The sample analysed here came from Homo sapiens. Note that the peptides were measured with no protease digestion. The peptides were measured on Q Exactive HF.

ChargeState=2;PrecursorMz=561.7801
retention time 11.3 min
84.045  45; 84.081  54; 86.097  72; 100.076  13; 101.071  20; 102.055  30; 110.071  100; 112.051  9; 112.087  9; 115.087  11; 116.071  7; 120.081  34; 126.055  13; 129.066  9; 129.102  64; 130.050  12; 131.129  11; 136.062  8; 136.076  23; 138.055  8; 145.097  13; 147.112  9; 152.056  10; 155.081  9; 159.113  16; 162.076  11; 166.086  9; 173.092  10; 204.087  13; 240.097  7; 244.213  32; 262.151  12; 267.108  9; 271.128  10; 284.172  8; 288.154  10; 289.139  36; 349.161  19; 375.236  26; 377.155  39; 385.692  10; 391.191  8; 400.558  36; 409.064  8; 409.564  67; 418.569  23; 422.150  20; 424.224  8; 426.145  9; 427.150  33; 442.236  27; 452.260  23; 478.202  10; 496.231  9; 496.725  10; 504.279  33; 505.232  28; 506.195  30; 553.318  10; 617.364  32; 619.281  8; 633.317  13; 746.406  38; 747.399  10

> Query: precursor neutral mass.
Subtract 1.00728 from the m/z and multiply the result by 2: 1121.546 Da.

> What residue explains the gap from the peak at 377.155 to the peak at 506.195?
The distance between the peaks is 129.040, which fits the residue mass of glutamate (E), 129.043.

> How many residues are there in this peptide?
A total of 9 residues.

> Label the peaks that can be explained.
375.24 y3+, 504.28 y4+, 617.36 y5+, 746.41 y6+, 442.24 y7++, 240.10 b2+, 377.16 b3+, 506.20 b4+, 619.28 b5+, 496.23 b8++, 84.05 a1+, 349.16 a3+, 478.20 a4+, 86.10 L/I immonium, 101.07 Q immonium, 102.06 E immonium, 110.07 H immonium, 112.09 R-NH3 immonium

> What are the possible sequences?
(pyro)-QQHEIESRI
Conf.: 0.99

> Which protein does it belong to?
Signal transducer and activator of transcription 2 (STAT2, P52630), residues 141 to 149.